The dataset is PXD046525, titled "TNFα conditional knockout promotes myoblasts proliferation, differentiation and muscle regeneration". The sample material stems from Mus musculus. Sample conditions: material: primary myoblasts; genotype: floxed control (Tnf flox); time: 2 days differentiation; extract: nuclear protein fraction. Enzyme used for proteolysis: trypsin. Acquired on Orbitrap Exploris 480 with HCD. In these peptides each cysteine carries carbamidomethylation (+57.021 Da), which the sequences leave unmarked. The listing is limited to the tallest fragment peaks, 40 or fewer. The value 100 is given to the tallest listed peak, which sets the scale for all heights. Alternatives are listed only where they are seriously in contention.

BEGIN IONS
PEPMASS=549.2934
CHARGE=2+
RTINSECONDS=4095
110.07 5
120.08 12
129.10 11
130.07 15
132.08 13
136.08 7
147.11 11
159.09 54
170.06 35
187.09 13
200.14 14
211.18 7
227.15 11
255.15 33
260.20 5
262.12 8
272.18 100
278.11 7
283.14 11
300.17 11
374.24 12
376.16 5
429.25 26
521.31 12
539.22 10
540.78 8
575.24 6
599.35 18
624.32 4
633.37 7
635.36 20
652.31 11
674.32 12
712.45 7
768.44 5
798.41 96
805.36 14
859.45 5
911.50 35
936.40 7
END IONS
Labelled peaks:
* 120.08 = imm. F
* 129.10 = y1-H2O
* 136.08 = imm. Y
* 147.11 = y1
* 159.09 = imm. W
* 260.20 = y2
* 262.12 = NF internal
* 272.18 = a2
* 278.11 = YN internal
* 300.17 = b2
* 374.24 = y3
* 376.16 = NFN internal
* 521.31 = y4
* 539.22 = YNFN internal
* 540.78 = precursor-NH3++
* 798.41 = y6
* 911.50 = y7
Leading candidate: WIYNFNIK - 99%
Modifications: none
Elemental formula: C55H76N12O12
Error: +1.5 ppm
Backbone bonds with an ion: 6 of 7
Organism: Mus musculus